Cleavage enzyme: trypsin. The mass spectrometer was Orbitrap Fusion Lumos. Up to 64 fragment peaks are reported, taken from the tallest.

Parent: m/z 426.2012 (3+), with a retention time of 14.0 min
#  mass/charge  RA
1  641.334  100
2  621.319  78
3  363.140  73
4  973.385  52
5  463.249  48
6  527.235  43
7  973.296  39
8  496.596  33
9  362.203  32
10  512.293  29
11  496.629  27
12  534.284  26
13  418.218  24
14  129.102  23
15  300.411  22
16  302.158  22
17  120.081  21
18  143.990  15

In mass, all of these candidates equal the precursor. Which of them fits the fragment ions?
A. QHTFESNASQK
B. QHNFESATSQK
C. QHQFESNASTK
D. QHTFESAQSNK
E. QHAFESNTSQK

It's B: QHNFESATSQK.

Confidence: 0.99
Fragment ions: {"y6": 621.319, "b3-17": 363.140, "y4": 463.249, "b4": 527.235, "y3": 362.203, "y5": 534.284, "y1-18": 129.102, "y6-18(2+)": 302.158, "immonium F": 120.081}